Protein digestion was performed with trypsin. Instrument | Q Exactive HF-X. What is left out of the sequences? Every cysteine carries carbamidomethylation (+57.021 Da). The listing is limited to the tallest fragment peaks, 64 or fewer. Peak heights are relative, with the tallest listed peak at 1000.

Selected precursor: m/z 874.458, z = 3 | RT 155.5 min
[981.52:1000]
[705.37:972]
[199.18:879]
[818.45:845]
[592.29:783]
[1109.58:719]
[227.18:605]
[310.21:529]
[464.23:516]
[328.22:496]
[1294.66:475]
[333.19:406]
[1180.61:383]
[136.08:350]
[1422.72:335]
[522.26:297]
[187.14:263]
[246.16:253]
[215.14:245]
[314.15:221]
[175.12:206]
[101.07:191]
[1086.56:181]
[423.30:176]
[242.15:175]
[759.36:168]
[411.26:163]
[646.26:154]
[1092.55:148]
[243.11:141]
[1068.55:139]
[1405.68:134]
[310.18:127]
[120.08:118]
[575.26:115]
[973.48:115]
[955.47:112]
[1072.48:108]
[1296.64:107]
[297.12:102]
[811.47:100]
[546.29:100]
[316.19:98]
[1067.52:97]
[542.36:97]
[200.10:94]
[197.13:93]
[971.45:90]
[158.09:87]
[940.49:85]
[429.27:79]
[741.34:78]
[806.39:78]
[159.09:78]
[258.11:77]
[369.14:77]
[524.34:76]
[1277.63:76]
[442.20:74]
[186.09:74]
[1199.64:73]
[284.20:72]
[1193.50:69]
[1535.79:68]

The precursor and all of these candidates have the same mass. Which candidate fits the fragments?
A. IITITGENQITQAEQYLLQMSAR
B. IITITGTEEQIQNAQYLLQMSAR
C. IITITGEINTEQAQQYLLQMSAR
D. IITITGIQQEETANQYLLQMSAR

The answer is IITITGTEEQIQNAQYLLQMSAR, option B. Match counts for b and y ions: 12 for A, 17 for B, 12 for C and 14 for D.

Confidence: 99%
Peak assignments: 175.12 = y1+, 246.16 = y2+, 333.19 = y3+, 464.23 = y4+, 592.29 = y5+, 705.37 = y6+, 818.45 = y7+, 981.52 = y8+, 1109.58 = y9+, 1180.61 = y10+, 1294.66 = y11+, 1422.72 = y12+, 1535.79 = y13+, 227.18 = b2+, 328.22 = b3+, 542.36 = b5+, 1086.56 = b10+, 158.09 = y1-NH3+, 575.26 = y5-NH3+, 1092.55 = y9-NH3+, 546.29 = y9-H2O++, 1277.63 = y11-NH3+, 1405.68 = y12-NH3+, 310.21 = b3-H2O+, 423.30 = b4-H2O+, 524.34 = b5-H2O+, 940.49 = b9-H2O+, 1068.55 = b10-H2O+, 199.18 = a2+, 186.09 = int. NA, 187.14 = int. IT-CO, 197.13 = int. IT-H2O, 200.10 = int. AQ, 215.14 = int. IT, 242.15 = int. QI, 243.11 = int. QN, 258.11 = int. EQ, 314.15 = int. QNA, 429.27 = int. ITIT, 442.20 = int. QNAQ, 101.07 = imm(Q), 136.08 = imm(Y)